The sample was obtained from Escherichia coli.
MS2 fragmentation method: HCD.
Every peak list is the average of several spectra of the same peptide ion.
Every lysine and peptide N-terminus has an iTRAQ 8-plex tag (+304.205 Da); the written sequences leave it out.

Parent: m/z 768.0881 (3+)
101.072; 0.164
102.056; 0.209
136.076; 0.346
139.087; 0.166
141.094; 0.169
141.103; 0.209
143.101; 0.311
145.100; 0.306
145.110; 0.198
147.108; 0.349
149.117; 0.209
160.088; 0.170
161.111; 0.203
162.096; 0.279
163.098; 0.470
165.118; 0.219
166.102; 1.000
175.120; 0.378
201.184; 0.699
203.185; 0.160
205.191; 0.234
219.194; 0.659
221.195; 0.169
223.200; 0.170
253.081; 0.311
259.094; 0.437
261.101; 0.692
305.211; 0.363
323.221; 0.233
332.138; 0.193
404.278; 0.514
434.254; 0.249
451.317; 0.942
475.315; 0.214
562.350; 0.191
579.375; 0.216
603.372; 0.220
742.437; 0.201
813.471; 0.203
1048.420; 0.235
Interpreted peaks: 451.317 y1 | 579.375 y2 | 742.437 y3 | 813.471 y4 | 404.278 b1 | 475.315 b2 | 603.372 b3 | 562.350 y2-NH3 | 101.072 immonium Q | 102.056 immonium E | 136.076 immonium Y | 305.211 tag ion
Hits:
- VAQTLDSINGGEAYQK, 90%
Mods: only the fixed ones; Formula: C86[13C]14H164N26[15N]2O33; Calculated monoisotopic mass: 2301.2426 Da; Share of listed intensity explained: 29%; Taxon: Escherichia coli